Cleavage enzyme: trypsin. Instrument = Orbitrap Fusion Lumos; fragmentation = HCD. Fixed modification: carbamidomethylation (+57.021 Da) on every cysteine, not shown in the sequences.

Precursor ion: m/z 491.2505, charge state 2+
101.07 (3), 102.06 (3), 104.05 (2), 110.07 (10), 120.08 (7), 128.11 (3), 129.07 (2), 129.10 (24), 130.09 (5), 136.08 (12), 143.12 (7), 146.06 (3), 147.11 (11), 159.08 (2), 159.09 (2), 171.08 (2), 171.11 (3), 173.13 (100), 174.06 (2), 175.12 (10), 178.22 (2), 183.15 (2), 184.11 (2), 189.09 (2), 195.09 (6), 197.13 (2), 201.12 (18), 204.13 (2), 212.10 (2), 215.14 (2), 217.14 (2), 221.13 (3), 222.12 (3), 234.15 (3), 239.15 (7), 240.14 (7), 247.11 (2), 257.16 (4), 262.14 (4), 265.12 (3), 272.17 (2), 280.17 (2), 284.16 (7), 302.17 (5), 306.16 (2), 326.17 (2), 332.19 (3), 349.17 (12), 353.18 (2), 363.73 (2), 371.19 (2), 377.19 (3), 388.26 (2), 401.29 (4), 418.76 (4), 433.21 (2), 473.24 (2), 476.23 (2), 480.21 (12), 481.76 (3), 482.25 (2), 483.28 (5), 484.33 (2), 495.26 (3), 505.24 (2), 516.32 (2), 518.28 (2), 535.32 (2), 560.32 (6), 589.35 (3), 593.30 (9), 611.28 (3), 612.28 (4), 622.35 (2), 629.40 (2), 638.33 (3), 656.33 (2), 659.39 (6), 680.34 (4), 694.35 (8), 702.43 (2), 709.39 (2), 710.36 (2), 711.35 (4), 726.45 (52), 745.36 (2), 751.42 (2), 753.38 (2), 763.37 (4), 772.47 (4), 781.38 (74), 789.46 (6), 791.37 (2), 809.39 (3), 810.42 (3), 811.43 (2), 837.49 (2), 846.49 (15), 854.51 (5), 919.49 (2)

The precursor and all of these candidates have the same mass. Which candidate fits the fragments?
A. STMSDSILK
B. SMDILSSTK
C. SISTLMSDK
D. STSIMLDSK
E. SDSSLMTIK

C: SISTLMSDK. Matching b and y ions: 2 for A, 1 for B, 8 for C, 5 for D and 1 for E.

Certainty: 99%
Matched peaks: 104.05 -> Imm-M, 129.10 -> y1-H2O, 130.09 -> y1-NH3, 147.11 -> y1, 171.08 -> internal-ST-H2O, 173.13 -> a2, 189.09 -> internal-ST, 197.13 -> internal-TL-H2O, 201.12 -> b2, 215.14 -> internal-TL, 262.14 -> y2, 284.16 -> internal-IST-H2O, 302.17 -> internal-IST, 349.17 -> y3, 371.19 -> b4-H2O, 433.21 -> internal-STLM, 480.21 -> y4, 593.30 -> y5, 694.35 -> y6, 763.37 -> y7-H2O, 781.38 -> y7